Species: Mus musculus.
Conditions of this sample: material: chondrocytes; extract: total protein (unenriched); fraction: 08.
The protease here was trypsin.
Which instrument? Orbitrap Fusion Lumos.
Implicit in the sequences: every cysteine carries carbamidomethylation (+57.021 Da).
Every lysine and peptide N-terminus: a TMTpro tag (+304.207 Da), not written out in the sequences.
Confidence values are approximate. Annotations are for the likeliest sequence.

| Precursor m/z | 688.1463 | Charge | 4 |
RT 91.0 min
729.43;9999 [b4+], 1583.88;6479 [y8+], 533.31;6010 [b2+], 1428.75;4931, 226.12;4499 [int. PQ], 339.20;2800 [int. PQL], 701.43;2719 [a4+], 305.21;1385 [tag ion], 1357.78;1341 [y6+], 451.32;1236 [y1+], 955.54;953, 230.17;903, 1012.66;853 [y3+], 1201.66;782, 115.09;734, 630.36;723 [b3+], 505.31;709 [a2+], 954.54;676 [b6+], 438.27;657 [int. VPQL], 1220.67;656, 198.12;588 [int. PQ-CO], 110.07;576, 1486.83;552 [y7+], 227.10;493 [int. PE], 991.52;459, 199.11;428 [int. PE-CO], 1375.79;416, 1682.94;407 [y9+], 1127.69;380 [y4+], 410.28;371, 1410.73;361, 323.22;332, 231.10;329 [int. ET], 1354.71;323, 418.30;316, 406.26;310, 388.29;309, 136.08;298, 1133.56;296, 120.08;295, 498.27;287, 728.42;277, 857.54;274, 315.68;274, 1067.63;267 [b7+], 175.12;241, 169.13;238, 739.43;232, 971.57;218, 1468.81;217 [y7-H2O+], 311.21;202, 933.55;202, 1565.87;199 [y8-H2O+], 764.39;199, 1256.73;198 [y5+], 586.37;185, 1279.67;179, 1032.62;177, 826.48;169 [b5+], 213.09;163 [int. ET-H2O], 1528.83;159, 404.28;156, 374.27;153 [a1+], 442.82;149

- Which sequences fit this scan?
  PMPVPQLVPETEDEKK
Confidence: 0.99

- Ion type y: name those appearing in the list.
  y1, y3, y4, y5, y6, y7, y8 and y9.

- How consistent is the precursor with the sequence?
  +0.3 ppm, based on a calculated m/z of 688.1461.